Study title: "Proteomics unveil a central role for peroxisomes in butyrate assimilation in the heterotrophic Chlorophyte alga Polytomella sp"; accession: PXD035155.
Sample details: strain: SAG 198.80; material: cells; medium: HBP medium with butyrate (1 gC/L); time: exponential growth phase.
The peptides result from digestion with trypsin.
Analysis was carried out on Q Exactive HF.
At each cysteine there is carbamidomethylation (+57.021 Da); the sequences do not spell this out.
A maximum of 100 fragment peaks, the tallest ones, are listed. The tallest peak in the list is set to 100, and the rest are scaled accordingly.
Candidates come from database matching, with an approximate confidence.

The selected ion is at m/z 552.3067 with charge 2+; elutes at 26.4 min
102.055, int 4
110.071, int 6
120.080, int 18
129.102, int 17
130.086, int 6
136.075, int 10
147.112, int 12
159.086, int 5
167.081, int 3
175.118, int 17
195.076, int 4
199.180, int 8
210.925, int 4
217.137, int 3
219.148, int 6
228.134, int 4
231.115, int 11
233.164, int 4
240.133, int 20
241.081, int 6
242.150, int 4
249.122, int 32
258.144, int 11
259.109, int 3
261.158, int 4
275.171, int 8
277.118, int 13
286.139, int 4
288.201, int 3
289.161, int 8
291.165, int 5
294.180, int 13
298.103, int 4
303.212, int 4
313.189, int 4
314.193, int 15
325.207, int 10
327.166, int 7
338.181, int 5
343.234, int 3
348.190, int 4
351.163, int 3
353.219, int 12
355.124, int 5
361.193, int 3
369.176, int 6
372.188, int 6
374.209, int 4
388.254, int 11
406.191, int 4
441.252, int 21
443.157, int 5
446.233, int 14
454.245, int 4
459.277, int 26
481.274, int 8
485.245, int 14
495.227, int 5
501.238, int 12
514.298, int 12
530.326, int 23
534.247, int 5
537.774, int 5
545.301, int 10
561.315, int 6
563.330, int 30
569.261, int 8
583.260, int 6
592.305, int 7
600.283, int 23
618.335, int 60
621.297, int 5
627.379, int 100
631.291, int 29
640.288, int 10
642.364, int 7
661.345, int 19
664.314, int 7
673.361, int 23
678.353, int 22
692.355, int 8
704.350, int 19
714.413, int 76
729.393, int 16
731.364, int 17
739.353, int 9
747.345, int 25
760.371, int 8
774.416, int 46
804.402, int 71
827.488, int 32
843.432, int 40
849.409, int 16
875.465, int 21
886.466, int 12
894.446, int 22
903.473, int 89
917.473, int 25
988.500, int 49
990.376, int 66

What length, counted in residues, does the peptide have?
It contains 10 residues.

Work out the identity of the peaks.
147.11 y1 | 275.17 y2 | 388.25 y3 | 530.33 y5 | 627.38 y6 | 314.19 y6^2 | 714.41 y7 | 827.49 y8 | 277.12 b2 | 129.10 y1-H2O | 130.09 y1-NH3 | 258.14 y2-NH3 | 259.11 b2-H2O | 372.19 b3-H2O | 102.06 a1 | 249.12 a2 | 240.13 PAA internal | 327.17 SPAA internal | 348.19 FLS internal | 353.22 PAAL internal | 481.27 PAALQ internal | 120.08 F immonium

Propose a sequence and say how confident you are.
EFLSPAALQK [secure, 99%]

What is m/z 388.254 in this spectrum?
Peak at m/z 388.254, assigned y3: the last 3 residues (LQK), charge 1+.

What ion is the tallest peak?
m/z 627.379 is identified as y6, representing the last 6 residues (PAALQK), charge 1+.